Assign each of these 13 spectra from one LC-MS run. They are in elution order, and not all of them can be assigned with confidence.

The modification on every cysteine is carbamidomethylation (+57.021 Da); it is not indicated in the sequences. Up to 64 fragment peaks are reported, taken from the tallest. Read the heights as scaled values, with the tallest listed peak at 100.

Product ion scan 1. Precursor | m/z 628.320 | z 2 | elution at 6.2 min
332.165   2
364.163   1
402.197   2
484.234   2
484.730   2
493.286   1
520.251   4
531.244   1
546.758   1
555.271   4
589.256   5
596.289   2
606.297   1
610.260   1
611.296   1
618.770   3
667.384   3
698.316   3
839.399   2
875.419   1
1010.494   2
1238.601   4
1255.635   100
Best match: SRTEDHLQAAK
ID confidence: highly likely, 85%
Other contenders: anything else [less likely, 15%]
Calculated mass: 1254.6317 Da; Source protein: Uncharacterized Fe-S center protein, putative ferredoxin (Amuc_1799, B2UN06); Protein positions: 109-119
Fragment matches: 484.234: b8^2, 546.758: b10-NH3^2, 555.271: b10^2, 589.256: b5, 667.384: y6, 839.399: b7, 1255.635: p

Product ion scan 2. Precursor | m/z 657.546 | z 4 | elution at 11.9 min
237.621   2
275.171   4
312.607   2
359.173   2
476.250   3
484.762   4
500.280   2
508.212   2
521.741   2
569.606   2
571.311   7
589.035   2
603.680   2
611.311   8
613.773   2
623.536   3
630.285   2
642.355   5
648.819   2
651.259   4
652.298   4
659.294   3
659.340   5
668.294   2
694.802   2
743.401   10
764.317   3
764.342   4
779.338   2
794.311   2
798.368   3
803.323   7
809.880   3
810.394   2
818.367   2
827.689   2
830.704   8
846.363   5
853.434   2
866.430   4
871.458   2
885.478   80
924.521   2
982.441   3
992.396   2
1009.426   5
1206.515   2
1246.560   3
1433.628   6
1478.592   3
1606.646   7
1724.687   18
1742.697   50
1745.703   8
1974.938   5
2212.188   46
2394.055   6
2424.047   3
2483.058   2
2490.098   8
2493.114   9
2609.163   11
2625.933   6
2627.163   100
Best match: no peptide assigned

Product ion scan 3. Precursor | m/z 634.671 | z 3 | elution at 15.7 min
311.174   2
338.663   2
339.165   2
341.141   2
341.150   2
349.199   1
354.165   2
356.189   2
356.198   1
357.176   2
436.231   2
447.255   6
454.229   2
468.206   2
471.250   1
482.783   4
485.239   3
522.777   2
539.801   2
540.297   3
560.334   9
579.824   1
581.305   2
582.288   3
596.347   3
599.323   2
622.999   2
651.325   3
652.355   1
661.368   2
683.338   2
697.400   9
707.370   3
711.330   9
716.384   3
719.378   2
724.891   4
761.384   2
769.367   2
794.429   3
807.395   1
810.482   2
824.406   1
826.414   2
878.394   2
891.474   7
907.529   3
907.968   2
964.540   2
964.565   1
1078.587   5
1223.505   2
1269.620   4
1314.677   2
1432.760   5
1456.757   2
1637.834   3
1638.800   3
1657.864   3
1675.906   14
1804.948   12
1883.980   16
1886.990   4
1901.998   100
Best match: no confident match

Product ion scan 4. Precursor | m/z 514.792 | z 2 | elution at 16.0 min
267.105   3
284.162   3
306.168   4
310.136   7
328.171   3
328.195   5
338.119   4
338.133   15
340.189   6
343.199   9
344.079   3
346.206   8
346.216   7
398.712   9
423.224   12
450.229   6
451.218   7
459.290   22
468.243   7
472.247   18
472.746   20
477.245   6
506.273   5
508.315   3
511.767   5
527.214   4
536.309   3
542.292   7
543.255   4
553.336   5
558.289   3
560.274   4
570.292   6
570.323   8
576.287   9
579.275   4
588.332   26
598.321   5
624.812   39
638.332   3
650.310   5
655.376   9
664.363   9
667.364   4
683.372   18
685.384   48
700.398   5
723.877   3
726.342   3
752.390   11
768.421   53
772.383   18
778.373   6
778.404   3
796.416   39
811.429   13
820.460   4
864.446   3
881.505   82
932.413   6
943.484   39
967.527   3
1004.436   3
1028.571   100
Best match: no reliable match

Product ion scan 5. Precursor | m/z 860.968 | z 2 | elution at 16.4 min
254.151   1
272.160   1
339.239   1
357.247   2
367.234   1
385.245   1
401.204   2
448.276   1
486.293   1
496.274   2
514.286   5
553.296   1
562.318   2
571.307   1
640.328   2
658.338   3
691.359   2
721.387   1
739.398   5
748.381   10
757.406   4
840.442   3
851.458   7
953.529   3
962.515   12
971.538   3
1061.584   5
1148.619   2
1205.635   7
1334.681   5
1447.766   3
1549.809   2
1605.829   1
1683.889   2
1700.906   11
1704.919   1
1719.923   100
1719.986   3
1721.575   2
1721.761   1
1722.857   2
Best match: unidentified
Seems to contain ions of: LGTIEGSVTLGENTTVK (2+, m/z 859.96): 272.160: b3, 385.245: b4, 448.276: y4, 514.286: b5, 562.318: y5, 571.307: b6, 658.338: b7, 691.359: y6, 748.381: y7, 757.406: b8, 962.515: y9, 971.538: b10, 1061.584: y10, 1148.619: y11, 1205.635: y12, 1334.681: y13, 1447.766: y14, 1605.829: y16

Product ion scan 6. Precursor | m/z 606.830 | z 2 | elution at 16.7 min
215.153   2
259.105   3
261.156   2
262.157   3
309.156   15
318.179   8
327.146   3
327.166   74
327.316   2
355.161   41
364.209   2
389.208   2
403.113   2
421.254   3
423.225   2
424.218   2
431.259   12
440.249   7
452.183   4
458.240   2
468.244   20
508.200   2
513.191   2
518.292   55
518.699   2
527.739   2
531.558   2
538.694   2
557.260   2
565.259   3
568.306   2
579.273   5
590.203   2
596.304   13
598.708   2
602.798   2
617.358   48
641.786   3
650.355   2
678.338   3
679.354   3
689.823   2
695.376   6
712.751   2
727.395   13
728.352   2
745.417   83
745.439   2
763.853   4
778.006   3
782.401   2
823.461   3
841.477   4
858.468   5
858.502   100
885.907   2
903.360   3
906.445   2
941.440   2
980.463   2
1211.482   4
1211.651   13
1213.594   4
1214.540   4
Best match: unknown

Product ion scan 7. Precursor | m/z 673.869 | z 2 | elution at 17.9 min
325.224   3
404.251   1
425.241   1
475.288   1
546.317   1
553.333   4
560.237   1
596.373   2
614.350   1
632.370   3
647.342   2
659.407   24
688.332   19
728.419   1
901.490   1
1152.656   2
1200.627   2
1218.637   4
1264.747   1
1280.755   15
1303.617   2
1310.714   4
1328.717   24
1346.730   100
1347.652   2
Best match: not identified

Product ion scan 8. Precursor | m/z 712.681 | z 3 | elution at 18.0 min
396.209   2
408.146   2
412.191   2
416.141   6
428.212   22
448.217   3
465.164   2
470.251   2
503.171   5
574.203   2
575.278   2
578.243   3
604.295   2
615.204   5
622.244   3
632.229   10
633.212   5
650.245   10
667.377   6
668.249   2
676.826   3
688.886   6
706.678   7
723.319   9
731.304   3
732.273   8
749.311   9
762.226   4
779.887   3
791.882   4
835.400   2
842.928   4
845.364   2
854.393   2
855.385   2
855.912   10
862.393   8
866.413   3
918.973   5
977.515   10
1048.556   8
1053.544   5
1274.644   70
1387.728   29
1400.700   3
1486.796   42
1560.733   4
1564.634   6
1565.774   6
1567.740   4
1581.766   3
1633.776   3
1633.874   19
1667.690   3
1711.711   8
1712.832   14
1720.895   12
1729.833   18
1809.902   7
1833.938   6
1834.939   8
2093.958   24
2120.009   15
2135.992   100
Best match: no peptide assigned

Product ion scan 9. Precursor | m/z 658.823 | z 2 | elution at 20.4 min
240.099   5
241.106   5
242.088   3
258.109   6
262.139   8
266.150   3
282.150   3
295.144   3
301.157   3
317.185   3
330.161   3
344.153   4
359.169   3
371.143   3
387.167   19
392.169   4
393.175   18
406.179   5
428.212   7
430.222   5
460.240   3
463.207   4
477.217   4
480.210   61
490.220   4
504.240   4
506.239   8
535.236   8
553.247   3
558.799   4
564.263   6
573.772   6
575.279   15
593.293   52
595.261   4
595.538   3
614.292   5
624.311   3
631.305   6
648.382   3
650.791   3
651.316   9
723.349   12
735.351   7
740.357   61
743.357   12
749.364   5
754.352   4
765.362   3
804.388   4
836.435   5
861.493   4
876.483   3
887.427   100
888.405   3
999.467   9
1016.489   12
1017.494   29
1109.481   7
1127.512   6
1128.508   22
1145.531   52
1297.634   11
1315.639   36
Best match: no peptide assigned
Seems to contain ions of: AVEQFFISMDK (2+, m/z 657.82): 262.139: y2, 428.212: b4, 480.210: y4, 575.279: b5, 593.293: y5, 887.427: y7

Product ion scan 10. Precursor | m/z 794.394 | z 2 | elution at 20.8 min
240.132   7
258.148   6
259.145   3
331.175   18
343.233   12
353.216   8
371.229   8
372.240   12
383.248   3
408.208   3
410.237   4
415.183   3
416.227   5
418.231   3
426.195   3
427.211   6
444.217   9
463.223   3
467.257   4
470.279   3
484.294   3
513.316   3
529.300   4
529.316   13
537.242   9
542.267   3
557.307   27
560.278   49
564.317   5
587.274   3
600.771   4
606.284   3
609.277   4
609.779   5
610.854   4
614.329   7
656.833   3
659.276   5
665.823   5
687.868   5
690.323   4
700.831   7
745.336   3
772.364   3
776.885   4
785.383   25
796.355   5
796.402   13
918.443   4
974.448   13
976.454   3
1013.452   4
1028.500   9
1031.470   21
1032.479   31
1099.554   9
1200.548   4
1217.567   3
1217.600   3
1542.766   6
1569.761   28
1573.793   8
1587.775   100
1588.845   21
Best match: no peptide assigned

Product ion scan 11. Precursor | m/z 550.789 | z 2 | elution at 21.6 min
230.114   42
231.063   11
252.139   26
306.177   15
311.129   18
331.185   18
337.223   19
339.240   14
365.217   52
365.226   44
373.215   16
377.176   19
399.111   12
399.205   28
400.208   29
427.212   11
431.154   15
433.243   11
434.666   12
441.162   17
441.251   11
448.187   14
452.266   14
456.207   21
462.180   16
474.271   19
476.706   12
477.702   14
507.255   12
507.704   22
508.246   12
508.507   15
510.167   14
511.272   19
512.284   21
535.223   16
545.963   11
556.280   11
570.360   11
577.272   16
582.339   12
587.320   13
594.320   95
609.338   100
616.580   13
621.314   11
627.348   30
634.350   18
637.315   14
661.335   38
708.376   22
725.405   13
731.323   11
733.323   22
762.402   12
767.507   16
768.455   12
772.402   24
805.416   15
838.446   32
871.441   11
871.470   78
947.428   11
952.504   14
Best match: unknown

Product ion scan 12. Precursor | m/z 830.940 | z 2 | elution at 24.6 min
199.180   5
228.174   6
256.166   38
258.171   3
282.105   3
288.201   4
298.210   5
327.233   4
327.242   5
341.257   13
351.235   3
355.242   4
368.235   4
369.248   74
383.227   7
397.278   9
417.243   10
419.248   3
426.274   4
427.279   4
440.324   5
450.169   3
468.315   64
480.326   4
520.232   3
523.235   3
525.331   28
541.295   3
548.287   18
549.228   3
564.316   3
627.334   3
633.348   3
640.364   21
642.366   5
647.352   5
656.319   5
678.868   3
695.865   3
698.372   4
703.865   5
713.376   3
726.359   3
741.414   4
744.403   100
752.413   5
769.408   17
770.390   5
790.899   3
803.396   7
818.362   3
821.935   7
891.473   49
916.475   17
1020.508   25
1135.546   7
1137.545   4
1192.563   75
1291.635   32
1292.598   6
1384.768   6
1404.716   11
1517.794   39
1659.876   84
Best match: unidentified
Seems to contain ions of: AALIVGDEFPVMELR (2+, m/z 830.44): 256.166: b3, 288.201: y2, 369.248: b4, 417.243: y3, 468.315: b5, 548.287: y4, 640.364: b7, 647.352: y5, 744.403: y6, 769.408: b8, 891.473: y7, 916.475: b9, 1135.546: y9, 1192.563: y10, 1291.635: y11, 1404.716: y12, 1517.794: y13

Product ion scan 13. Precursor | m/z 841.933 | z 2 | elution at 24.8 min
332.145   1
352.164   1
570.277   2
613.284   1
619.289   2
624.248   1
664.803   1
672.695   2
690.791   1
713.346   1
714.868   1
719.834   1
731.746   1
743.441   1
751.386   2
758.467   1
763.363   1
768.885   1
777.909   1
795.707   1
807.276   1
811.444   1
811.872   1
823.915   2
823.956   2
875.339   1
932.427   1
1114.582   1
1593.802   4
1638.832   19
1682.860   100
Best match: not identified

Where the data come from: The sample was obtained from Akkermansia muciniphila ATCC BAA-835. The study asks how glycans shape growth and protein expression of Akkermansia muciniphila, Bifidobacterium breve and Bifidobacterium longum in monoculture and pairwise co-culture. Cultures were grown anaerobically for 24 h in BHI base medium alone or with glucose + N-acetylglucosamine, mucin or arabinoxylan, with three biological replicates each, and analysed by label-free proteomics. Sample conditions: strain: ATCC BAA-835; treatment: monoculture; medium: BHI base medium; material: cell pellet; time: 24 h. The peptides result from digestion with trypsin. Note that the instrument was timsTOF Pro.